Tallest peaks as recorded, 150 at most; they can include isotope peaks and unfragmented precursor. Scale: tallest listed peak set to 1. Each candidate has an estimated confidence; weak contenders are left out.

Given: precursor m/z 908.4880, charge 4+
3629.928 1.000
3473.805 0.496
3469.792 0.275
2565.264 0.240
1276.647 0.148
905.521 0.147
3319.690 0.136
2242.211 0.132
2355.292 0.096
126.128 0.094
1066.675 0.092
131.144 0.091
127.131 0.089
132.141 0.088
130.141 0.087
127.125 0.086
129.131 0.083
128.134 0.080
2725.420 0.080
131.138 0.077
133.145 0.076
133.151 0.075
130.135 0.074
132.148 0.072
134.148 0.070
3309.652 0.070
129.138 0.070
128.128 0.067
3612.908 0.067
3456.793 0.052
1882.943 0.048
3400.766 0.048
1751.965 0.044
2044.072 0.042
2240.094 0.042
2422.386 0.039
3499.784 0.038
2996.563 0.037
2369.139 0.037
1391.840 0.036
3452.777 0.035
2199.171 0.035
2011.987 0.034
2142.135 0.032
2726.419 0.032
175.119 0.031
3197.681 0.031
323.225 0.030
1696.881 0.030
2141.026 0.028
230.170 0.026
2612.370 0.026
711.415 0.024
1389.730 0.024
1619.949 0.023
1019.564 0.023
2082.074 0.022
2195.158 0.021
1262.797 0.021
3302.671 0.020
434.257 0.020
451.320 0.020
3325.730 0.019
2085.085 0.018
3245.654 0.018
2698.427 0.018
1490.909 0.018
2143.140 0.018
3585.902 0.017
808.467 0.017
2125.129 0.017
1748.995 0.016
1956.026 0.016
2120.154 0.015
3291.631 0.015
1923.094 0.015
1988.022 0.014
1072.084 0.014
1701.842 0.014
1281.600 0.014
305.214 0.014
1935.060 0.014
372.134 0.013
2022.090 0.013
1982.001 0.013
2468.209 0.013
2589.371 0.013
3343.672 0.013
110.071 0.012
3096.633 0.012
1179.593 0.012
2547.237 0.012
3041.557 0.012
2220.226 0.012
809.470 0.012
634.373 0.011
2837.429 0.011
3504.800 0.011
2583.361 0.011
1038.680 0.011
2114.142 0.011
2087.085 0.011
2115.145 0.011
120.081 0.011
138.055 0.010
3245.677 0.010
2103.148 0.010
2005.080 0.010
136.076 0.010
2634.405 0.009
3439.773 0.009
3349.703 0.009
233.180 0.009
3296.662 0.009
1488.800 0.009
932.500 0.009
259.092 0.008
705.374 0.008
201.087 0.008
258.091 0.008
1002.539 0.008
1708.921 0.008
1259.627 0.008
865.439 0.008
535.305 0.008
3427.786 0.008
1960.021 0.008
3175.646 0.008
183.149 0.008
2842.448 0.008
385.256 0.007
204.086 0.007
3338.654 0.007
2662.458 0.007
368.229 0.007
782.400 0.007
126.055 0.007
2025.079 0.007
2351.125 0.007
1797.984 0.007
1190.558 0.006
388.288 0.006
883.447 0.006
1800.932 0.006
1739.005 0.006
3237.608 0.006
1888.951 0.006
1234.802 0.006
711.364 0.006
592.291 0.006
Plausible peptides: no peptide assigned
Precursor neutral mass: 3629.923 Da

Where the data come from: The sample analysed here came from Rattus norvegicus. Peptides were generated by digestion with trypsin. Instrument for these spectra: Q Exactive HF.